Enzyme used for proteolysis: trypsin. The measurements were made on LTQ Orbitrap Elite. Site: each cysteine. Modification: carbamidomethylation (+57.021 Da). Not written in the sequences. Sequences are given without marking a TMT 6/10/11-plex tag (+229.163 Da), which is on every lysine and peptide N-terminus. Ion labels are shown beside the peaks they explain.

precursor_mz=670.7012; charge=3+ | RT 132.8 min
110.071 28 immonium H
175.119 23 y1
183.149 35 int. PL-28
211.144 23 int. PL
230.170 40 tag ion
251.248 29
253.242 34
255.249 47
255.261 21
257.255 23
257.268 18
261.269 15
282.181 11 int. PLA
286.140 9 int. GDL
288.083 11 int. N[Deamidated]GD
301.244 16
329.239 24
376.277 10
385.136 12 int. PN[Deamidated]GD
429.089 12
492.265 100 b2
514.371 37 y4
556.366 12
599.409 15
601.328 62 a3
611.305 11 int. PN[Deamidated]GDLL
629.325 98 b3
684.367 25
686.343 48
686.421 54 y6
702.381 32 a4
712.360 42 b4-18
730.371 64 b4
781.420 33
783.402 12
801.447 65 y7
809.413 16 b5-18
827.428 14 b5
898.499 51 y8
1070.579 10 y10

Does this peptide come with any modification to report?
Yes, specifically deamidation on N10.

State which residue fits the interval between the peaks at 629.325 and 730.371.
A gap of 101.046 fits threonine (T), residue mass 101.048.

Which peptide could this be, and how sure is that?
1. FDHTPLATPN[Deamidated]GDLLIR | near certain